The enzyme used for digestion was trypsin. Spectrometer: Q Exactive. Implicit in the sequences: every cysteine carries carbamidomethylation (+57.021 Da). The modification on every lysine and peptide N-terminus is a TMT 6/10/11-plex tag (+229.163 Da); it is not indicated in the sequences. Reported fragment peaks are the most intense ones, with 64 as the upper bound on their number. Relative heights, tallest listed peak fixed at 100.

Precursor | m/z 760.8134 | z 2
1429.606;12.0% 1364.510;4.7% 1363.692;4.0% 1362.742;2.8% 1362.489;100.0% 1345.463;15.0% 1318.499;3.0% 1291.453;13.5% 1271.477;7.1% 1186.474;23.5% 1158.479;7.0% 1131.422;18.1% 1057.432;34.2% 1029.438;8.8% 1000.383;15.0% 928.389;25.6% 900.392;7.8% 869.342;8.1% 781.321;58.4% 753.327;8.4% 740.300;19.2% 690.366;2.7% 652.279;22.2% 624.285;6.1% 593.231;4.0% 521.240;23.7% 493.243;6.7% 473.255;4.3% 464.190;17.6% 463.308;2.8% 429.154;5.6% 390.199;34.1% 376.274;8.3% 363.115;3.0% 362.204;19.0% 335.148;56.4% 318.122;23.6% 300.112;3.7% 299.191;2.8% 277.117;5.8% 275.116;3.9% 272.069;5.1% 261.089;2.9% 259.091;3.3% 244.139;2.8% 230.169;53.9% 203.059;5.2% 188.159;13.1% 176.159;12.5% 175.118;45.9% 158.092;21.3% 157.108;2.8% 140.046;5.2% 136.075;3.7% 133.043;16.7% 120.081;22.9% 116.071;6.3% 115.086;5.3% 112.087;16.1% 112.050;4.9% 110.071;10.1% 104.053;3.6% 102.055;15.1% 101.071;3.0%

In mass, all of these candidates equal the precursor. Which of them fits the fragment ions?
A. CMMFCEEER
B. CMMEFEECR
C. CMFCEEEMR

The answer is B. Matched b and y ion counts: 7 for A, 15 for B and 5 for C.

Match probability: 0.99
Ions assigned:
* 102.055 = imm E
* 104.053 = imm M
* 112.087 = imm R-NH3
* 120.081 = imm F
* 133.043 = imm C(cam)
* 157.108 = y(1)-H2O
* 158.092 = y(1)-NH3
* 175.118 = y(1)
* 230.169 = cleaved tag
* 259.091 = int(EE)
* 261.089 = int(ME)
* 277.117 = int(EF)
* 318.122 = y(2)-NH3
* 335.148 = y(2)
* 362.204 = a(1)
* 390.199 = b(1)
* 464.190 = y(3)
* 493.243 = a(2)
* 521.240 = b(2)
* 593.231 = y(4)
* 624.285 = a(3)
* 652.279 = b(3)
* 740.300 = y(5)
* 753.327 = a(4)
* 781.321 = b(4)
* 869.342 = y(6)
* 900.392 = a(5)
* 928.389 = b(5)
* 1000.383 = y(7)
* 1029.438 = a(6)
* 1057.432 = b(6)
* 1131.422 = y(8)
* 1158.479 = a(7)
* 1186.474 = b(7)